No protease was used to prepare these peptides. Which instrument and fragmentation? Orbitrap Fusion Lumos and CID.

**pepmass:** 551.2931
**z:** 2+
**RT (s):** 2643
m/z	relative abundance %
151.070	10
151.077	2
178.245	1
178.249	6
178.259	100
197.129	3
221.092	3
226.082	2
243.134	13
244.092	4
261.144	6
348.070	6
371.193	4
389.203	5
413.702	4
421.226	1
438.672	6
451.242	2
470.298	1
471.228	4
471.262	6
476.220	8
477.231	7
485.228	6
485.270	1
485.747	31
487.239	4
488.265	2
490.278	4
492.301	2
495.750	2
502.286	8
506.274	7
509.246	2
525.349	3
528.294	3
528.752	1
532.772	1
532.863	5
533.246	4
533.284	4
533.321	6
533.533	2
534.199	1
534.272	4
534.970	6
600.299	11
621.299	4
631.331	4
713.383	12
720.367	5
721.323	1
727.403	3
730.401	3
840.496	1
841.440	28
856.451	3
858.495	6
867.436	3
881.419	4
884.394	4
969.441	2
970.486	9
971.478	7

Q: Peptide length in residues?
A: Number of residues: 9.

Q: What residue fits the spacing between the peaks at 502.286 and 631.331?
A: The gap is 129.045, which matches glutamate (E), residue mass 129.043.

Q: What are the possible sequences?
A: NEKVELQEL
Match probability: 99%

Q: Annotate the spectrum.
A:
226.082	b2-H2O
243.134	y2-H2O
244.092	b2
261.144	y2
371.193	y3-H2O
389.203	y3
421.226	b7++
470.298	internal KVEL
471.262	b4
477.231	b8-NH3++
485.270	y4-NH3
485.747	b8++
502.286	y4
600.299	b5
631.331	y5
713.383	b6
730.401	y6
840.496	y7-H2O
841.440	b7
858.495	y7
970.486	b8

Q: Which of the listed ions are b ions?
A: b2, b4, b5, b6, b7 and b8.